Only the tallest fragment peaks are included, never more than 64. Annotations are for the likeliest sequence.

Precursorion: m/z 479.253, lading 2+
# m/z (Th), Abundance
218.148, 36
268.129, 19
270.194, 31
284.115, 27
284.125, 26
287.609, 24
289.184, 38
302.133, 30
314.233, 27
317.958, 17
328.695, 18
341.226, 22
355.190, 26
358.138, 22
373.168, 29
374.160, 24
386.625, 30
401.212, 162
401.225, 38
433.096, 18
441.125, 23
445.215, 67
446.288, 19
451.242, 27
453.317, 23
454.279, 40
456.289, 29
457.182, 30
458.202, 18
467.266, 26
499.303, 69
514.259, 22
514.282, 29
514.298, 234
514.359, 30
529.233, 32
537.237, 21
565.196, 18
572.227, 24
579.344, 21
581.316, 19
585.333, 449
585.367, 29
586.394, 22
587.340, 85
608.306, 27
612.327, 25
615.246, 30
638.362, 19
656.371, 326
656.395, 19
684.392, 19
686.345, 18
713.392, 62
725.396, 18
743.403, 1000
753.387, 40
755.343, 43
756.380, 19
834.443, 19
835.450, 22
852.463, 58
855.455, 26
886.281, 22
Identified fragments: {"y3": 401.21, "y4": 514.30, "y5": 585.33, "y6": 656.37, "y7": 743.40, "b3": 302.13, "b4": 373.17, "b7": 713.39, "y6-H2O": 638.36, "y7-H2O": 725.40, "b3-H2O": 284.13, "IR internal": 270.19, "AIR internal": 341.23}
Candidates, best first:
1) DVSAAIRPE (0.99)
PTMs: none; Molecular formula: C40H68N12O15; Calculated monoisotopic mass: 956.4927 Da; Matched intensity: 62%; Backbone bonds with an ion: 6 of 8; Protein match: DUF4139 domain-containing protein (CCNA_01090, A0A0H3C8L8); Position in protein: 57-65; Termini: one end was not made by the enzyme; Stretches of unproven order: D1-V2, P8-E9

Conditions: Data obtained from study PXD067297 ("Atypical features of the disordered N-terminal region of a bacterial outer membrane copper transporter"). Organism of origin: Caulobacter vibrioides NA1000. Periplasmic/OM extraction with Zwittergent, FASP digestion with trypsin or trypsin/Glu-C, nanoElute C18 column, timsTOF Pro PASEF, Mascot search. Experimental condition: strain: NA1000; medium: PYE. The proteins had been digested by trypsin. Acquired on timsTOF Pro.